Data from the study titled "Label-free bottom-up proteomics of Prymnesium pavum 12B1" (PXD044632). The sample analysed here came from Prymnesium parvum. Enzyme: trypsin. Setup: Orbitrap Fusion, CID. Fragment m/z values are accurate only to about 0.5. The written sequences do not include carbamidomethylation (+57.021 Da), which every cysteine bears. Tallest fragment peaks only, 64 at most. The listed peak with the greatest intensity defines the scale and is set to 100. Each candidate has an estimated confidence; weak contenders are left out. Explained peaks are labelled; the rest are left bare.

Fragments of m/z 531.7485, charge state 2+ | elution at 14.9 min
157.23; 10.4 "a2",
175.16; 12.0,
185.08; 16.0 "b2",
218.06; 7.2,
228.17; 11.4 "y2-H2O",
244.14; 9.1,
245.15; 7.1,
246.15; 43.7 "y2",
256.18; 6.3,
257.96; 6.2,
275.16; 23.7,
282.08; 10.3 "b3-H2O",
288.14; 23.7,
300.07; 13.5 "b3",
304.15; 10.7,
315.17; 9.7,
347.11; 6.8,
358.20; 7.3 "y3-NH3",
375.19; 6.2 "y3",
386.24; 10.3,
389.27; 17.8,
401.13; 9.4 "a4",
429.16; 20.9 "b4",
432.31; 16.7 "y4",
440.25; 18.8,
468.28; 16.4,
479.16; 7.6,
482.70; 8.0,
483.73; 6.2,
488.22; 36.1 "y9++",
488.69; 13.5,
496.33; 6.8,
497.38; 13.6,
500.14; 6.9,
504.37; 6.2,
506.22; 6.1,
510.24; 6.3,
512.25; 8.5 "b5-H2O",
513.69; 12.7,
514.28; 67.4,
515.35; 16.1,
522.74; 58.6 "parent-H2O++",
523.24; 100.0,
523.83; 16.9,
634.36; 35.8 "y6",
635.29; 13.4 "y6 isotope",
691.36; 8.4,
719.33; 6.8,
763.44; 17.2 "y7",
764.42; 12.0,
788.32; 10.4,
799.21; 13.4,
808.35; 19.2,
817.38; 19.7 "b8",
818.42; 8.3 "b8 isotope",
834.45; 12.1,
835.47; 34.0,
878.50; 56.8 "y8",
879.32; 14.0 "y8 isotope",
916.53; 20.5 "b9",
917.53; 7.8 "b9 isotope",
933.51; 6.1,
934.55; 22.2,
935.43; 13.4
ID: SPDETTGEVK
Confidence: 99%
Modified residues: none
Theoretical neutral mass: 1061.4877 Da
Share of listed intensity explained: 42%
Bond coverage: 8 of 9
Protein match: alpha-galactosidase (AB1Y20_004529, A0AB34IWG7)